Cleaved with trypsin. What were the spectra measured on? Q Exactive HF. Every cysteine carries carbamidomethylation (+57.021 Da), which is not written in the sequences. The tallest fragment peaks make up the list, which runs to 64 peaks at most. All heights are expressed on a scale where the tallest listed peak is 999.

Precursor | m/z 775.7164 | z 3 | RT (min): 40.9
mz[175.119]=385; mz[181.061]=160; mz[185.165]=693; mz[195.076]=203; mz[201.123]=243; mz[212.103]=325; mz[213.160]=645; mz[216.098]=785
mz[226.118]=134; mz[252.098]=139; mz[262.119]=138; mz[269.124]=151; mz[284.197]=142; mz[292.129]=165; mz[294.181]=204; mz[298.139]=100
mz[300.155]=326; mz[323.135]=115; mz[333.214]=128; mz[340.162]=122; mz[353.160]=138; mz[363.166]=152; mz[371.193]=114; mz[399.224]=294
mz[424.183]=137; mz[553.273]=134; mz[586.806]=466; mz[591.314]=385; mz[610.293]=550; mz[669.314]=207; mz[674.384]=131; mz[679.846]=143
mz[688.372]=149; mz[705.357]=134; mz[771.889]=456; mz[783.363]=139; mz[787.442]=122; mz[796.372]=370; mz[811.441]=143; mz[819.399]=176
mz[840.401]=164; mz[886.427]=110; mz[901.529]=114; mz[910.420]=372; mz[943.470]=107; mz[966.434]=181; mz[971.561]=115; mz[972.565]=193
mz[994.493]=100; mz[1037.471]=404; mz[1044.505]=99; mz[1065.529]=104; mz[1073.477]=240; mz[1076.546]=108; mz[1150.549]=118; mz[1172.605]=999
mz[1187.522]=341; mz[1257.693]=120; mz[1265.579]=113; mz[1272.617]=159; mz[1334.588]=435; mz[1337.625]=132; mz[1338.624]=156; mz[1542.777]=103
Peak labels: 195.076 [b2-NH3] | 212.103 [b2] | 226.118 [int PGA] | 252.098 [b3-NH3] | 269.124 [b3] | 323.135 [b4-NH3] | 333.214 [y3] | 340.162 [b4] | 424.183 [b5-NH3] | 586.806 [y10^2] | 674.384 [y6] | 679.846 [y11^2] | 771.889 [y13^2] | 783.363 [b8] | 811.441 [y7] | 886.427 [y15^2] | 1172.605 [y10] | 1542.777 [y13]
Call: NPGATLNDPSWPYTHNNLSVK (prob. 99%)
Molecular formula: C103H153N29O33
Precursor mass error: +3.8 ppm
Explained intensity: 28%
Cleavages seen: 10 of 20
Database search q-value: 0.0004
Neutral mass: 2324.127 Da
Residues the ladder does not order: N1-P2, T5-L6, N7-D8, P9-S10, P12-T14, N16-L18, S19-K21
Probable second peptide in the scan: VLADLAM[Oxidation]NNPEAFK (2+), giving 213.160 [b2] | 284.197 [b3] | 294.181 [y2] | 399.224 [b4] | 591.314 [y5] | 705.357 [y6] | 819.399 [y7] | 966.434 [y8] | 1037.471 [y9] | 1150.549 [y10] | 1265.579 [y11]